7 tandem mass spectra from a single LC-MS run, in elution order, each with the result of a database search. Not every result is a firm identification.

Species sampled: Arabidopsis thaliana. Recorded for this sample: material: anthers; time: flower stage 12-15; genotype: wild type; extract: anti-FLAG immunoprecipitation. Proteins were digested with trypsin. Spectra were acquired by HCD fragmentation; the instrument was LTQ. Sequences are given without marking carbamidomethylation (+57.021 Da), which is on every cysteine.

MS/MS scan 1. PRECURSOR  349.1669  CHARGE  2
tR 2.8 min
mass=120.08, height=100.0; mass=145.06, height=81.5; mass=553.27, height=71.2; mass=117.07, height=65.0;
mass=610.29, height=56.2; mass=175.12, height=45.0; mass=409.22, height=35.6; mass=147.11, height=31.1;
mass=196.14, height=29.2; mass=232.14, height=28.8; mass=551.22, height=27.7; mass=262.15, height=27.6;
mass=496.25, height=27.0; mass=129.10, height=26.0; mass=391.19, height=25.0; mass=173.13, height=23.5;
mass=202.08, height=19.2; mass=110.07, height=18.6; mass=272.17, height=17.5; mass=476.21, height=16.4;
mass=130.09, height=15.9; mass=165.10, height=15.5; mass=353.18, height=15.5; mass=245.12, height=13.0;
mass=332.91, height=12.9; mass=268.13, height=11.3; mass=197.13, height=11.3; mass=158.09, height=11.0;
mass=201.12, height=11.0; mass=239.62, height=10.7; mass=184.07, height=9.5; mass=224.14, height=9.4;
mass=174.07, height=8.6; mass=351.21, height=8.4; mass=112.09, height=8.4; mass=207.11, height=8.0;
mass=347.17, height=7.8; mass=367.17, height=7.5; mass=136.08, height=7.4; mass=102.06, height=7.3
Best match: GSGSFSR, probability 65%; alternatively GSGFSSR, probability 10%; alternatively anything else, probability 25%
Annotation, assuming the first:
ion	m/z
imm F	120.08
b2	145.06
y5	553.27
a2	117.07
y1	175.12
y3	409.22
y2	262.15
y4	496.25
b3	202.08
y2-NH3	245.12
y5-H2O(2+)	268.13
y1-NH3	158.09
y4-H2O(2+)	239.62
b3-H2O	184.07
imm R-NH3	112.09

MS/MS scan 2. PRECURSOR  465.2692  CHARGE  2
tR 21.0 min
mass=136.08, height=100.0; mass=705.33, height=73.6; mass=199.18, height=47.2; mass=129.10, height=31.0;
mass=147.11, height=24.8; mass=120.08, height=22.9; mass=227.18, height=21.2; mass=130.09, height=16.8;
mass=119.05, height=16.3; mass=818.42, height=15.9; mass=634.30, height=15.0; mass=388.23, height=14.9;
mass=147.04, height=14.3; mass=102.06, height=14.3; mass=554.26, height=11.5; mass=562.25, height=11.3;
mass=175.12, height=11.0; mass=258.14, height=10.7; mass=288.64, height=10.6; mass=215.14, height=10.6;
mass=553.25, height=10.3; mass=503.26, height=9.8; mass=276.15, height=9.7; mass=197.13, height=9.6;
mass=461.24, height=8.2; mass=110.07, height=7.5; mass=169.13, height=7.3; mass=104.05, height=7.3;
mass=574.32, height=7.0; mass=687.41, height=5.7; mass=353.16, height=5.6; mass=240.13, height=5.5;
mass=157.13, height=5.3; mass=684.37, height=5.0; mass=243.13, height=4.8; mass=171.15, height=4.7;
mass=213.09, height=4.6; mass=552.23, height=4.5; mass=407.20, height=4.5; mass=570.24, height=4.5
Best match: ELLLNAEK, probability 90%
Elemental formula: C41H72N10O14; Cleavages seen: 5 of 7
Annotation:
ion	m/z
y1-H2O	129.10
y1	147.11
y1-NH3	130.09
a1	102.06
y2-H2O	258.14
a2	215.14
y2	276.15
y4	461.24
y5	574.32
y6	687.41
b2	243.13
Probably co-isolated: ILAMDVNR (2+), giving y1 175.12, b2 227.18, y3 388.23, y4 503.26, y5 634.30, y6 705.33, y7 818.42

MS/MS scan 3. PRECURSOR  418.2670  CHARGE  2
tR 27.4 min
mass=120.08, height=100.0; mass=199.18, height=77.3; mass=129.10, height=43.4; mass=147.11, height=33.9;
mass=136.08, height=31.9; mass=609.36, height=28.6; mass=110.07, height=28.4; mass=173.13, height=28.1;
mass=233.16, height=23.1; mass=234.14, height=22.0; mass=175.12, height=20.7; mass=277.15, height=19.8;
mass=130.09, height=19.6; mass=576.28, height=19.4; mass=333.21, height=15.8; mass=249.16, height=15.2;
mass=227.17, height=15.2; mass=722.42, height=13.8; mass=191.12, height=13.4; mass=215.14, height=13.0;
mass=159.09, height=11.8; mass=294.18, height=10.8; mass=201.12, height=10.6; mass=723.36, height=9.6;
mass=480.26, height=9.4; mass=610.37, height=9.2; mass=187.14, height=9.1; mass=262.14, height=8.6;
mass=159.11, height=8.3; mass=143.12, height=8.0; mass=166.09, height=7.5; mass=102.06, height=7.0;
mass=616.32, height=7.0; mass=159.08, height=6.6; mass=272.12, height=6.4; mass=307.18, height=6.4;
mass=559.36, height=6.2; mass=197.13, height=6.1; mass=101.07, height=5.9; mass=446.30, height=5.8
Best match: no peptide assigned

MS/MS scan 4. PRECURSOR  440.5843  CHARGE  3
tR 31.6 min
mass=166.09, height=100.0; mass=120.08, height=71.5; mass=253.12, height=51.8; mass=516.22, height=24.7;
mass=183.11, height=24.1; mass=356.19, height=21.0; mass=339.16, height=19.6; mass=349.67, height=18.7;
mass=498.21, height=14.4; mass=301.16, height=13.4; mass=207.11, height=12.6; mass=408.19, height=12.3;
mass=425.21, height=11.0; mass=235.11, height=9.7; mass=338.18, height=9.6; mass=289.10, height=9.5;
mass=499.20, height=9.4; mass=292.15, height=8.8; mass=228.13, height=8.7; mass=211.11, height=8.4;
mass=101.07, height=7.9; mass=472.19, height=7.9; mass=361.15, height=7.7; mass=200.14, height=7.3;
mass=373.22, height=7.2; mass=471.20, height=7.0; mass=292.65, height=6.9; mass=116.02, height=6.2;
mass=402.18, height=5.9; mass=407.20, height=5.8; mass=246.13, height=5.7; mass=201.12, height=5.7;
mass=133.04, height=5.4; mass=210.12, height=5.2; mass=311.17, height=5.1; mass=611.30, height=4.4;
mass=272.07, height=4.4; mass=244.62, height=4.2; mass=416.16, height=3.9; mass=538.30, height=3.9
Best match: none found

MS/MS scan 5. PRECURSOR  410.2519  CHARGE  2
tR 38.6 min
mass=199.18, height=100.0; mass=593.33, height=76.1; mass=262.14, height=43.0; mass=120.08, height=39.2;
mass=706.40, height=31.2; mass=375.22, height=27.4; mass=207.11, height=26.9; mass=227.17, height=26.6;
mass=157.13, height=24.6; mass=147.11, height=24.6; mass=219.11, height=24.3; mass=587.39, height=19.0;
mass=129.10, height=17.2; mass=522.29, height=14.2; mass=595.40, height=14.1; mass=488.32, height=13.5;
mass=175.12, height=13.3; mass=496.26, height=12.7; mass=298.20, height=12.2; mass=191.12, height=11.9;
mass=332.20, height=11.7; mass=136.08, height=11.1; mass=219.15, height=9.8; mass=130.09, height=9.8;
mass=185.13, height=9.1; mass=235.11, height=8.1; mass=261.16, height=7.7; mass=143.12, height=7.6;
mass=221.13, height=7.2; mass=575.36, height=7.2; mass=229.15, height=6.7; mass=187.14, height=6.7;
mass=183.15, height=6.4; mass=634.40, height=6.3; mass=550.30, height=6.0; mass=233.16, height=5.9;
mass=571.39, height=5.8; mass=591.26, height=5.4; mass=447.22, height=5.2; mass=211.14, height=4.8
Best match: not identified

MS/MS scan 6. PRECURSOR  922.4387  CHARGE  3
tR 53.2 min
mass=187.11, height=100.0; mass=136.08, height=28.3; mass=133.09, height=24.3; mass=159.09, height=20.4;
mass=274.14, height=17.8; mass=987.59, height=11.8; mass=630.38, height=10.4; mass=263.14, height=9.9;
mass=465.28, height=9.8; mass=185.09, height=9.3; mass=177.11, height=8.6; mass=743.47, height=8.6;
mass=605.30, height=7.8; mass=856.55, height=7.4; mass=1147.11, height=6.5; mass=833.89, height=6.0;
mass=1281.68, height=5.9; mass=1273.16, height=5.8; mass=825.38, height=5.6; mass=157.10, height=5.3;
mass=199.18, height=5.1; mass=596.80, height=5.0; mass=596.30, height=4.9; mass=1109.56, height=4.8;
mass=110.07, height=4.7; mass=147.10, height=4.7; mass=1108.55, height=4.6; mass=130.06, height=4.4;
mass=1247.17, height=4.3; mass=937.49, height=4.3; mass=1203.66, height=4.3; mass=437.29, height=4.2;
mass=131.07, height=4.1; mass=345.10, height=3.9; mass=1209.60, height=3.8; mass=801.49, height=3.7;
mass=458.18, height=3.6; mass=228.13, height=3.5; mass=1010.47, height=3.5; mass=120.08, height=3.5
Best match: not identified

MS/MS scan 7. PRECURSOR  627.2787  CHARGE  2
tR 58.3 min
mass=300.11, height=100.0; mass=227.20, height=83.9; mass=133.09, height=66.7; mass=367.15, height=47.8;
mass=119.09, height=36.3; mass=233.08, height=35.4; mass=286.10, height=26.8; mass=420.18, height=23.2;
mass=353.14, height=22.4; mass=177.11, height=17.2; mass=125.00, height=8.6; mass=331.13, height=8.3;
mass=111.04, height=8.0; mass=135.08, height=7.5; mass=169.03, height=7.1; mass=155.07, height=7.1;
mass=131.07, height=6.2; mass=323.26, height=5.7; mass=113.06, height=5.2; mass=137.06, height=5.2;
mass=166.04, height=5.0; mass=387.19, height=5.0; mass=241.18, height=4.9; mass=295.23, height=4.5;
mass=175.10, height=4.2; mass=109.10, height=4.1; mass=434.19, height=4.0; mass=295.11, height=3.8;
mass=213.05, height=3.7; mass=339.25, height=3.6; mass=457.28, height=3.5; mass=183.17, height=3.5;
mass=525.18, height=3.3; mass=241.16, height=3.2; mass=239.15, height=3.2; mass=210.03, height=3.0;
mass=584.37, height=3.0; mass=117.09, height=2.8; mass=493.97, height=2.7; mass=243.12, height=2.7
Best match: no confident match